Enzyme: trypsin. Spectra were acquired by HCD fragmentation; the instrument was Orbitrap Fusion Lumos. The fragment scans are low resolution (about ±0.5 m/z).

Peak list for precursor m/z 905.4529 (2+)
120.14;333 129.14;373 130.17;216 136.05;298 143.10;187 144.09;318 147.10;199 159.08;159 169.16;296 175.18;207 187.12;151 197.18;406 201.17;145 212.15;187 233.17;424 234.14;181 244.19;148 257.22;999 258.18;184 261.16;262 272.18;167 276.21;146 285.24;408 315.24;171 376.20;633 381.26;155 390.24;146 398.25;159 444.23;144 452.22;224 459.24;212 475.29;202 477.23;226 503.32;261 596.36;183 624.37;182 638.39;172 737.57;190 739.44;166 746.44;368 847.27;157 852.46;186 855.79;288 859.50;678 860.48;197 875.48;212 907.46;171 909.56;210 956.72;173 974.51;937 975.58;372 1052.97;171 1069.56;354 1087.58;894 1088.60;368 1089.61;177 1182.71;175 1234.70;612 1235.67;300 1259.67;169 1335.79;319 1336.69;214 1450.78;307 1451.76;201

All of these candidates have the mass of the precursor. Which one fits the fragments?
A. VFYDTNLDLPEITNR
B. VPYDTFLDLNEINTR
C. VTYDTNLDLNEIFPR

(B)

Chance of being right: 99%
Marked peaks: 120.14 = Imm-F, 136.05 = Imm-Y, 169.16 = a2, 175.18 = y1, 197.18 = b2, 276.21 = y2, 390.24 = y3, 475.29 = b4, 503.32 = y4, 746.44 = y6, 859.50 = y7, 860.48 = y7 M+1, 974.51 = y8, 975.58 = y8 M+1, 1087.58 = y9, 1088.60 = y9 M+1, 1234.70 = y10, 1235.67 = y10 M+1, 1335.79 = y11, 1336.69 = y11 M+1, 1450.78 = y12, 1451.76 = y12 M+1